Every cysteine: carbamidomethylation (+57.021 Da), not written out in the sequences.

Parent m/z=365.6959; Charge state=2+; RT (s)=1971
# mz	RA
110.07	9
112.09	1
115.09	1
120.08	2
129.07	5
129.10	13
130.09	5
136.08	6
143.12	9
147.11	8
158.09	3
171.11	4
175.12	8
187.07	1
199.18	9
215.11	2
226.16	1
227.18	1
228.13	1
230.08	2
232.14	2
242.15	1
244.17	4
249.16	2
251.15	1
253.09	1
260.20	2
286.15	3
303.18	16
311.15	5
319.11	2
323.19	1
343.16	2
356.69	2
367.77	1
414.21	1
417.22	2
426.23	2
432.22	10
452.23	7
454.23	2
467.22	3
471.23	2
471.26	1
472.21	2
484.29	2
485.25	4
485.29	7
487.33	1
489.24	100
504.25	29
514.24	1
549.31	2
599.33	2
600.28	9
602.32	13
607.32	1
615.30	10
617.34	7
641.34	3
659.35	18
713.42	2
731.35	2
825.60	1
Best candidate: AGLGEAGR (secure, 99%)
Formula: C29H51N11O11 | Matched intensity: 54% | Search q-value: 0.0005
Peak assignments: y1 = 175.12, y2 = 232.14, y3 = 303.18, y4 = 432.22, y5 = 489.24, y6 = 602.32, y7 = 659.35, b2 = 129.07, b3 = 242.15, y1-NH3 = 158.09, y2-NH3 = 215.11, y3-NH3 = 286.15, y4-H2O = 414.21, y5-H2O = 471.23, y5-NH3 = 472.21, y7-H2O = 641.34, parent-H2O 2+ = 356.69, int GL-CO = 143.12, int GL = 171.11, int GE = 187.07, int GLG = 228.13, imm(R-NH3) = 112.09

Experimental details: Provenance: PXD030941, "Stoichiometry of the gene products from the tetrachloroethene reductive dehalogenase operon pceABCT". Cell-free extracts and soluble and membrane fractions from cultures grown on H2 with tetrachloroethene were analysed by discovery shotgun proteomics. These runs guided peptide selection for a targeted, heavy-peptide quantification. Proteins were digested with trypsin. Instrument | Orbitrap Exploris 480.